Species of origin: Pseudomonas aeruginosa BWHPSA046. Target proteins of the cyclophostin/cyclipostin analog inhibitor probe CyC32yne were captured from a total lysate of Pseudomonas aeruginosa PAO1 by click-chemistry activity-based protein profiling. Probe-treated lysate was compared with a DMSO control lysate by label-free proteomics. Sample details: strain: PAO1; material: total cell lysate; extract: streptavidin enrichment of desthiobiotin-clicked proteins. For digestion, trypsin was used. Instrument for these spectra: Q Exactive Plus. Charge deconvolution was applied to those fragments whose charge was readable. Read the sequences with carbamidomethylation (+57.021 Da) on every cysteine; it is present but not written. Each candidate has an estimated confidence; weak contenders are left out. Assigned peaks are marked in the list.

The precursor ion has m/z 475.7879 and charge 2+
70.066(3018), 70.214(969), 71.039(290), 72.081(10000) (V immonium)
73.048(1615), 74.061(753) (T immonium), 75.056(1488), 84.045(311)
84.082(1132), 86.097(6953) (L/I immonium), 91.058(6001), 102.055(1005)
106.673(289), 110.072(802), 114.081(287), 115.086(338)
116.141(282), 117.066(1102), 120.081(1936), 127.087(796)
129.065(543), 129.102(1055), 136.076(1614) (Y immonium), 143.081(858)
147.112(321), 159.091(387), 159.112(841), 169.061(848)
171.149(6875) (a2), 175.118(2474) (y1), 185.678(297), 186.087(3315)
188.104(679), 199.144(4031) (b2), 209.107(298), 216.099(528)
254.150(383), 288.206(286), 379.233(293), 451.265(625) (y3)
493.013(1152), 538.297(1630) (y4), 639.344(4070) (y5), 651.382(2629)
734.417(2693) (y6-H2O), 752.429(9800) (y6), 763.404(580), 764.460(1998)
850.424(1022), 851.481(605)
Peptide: VVLTSYIR
Posterior probability: 99%
Mods: none
Formula: C44H75N11O12
Order not shown by the fragments: Y6-I7